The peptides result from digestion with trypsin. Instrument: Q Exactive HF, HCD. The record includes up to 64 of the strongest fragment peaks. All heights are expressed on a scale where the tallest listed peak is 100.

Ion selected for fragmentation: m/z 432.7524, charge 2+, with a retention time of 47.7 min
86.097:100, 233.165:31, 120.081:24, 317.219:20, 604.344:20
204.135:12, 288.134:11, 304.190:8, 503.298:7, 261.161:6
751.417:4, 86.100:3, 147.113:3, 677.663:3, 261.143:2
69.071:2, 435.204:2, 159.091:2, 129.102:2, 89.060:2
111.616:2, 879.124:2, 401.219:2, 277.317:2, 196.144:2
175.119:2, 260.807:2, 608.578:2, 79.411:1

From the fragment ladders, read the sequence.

The precursor at m/z 432.7524, charge 2+, has a neutral mass of 863.490 Da.

With water plus a proton (19.018) as the starting point, the y ladder from the C-terminus reads:
y1 147.113: +128.095 = K
y2 204.135: +57.022 = G
y3 317.219: +113.084 = L/I
y4 503.298: +186.079 = W
y5 604.344: +101.046 = T
y6 751.417: +147.073 = F
Between the last y ion and the whole peptide (MH+): 113.08 = L/I

The peptide matched here is IFTWLGK; its mass is calculated as 863.491 Da. Telling L from I takes more than these masses.

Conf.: 99%
Fragment annotation:
y1: 147.113
y2: 204.135
y3: 317.219
y4: 503.298
y5: 604.344
y6: 751.417
b2: 261.161
y1-18: 129.102
a2: 233.165
int. TW: 288.134
int. TWL: 401.219
int. FTW: 435.204
Imm-L/I: 86.097
Imm-F: 120.081
Imm-W: 159.091